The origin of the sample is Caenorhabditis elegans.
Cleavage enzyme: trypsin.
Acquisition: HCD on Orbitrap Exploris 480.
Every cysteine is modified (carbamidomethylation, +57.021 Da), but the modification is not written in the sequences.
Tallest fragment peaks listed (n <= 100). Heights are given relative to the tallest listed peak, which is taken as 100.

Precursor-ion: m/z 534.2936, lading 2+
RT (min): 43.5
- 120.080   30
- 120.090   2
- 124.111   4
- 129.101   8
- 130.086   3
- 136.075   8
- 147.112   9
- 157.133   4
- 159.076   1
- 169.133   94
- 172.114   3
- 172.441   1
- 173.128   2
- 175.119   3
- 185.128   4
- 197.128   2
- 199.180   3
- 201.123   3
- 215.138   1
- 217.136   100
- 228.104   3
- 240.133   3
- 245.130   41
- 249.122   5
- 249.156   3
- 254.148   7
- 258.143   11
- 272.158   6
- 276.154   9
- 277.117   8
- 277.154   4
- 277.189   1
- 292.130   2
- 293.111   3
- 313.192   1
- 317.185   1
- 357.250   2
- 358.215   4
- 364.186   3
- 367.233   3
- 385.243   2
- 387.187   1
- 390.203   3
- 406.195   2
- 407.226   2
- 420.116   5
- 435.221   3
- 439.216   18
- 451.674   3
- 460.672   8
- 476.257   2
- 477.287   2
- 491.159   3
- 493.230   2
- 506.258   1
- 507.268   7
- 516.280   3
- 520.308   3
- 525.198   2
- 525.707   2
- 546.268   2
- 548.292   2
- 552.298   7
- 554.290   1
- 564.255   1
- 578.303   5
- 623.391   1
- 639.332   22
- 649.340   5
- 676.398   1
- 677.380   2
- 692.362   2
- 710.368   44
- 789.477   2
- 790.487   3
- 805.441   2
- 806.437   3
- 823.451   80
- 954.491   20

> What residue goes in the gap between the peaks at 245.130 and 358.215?
A difference of 113.085 is observed; it matches leucine or isoleucine (L/I), residue mass 113.084.

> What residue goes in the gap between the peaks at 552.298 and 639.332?
Observed difference: 87.034. Matching residue: serine (S). Residue mass: 87.032.

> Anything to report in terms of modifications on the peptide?
No, none.

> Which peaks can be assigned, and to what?
* 147.11 = y1
* 276.15 = y2
* 439.22 = y3
* 552.30 = y4
* 639.33 = y5
* 710.37 = y6
* 823.45 = y7
* 954.49 = y8
* 245.13 = b2
* 358.22 = b3
* 516.28 = b5
* 129.10 = y1-18
* 130.09 = y1-17
* 258.14 = y2-18
* 692.36 = y6-18
* 805.44 = y7-18
* 217.14 = a2
* 157.13 = LA-28 internal
* 159.08 = AS internal
* 173.13 = SL-28 internal
* 185.13 = LA internal
* 201.12 = SL internal
* 249.16 = LY-28 internal
* 254.15 = LAS-18 internal
* 272.16 = LAS internal
* 277.15 = LY internal
* 293.11 = YE internal
* 364.19 = SLY internal
* 385.24 = LASL internal
* 406.20 = LYE internal
* 435.22 = ASLY internal
* 493.23 = SLYE internal
* 136.08 = immonium Y

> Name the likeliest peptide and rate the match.
LMLASLYEK (firm, 99%)

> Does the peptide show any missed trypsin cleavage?
No, none.

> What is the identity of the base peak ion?
The peak at m/z 217.136 belongs to a2, i.e. the first 2 residues (LM), charge 1+, minus CO.

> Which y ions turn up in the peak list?
y1, y2, y3, y4, y5, y6, y7 and y8.